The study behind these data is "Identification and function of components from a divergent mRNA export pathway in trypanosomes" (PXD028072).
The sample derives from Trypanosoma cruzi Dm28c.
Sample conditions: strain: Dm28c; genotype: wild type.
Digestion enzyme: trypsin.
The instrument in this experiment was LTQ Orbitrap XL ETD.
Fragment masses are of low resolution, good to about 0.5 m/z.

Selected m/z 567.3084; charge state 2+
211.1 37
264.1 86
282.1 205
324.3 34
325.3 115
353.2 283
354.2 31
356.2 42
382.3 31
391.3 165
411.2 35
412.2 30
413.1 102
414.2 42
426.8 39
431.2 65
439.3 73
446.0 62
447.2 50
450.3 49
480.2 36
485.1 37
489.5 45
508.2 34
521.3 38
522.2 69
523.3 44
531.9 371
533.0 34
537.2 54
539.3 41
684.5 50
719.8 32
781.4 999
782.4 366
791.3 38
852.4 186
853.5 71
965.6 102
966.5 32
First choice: APLAPFSFQR
Match probability: 99%
PTMs: none | Formula: C54H80N14O13 | Calculated mass: 1132.6029 Da | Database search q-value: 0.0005 | Neutral mass: 1132.602 Da | Residues whose order the peaks leave open: P5-F6, S7-R10
Identified fragments: 537.2 y4; 781.4 y6; 391.3 y6(2+); 852.4 y7; 426.8 y7(2+); 965.6 y8; 531.9 y9(2+); 282.1 b3; 353.2 b4; 264.1 b3-H2O; 325.3 a4; 354.2 b4 13C; 782.4 y6 13C; 853.5 y7 13C; 966.5 y8 13C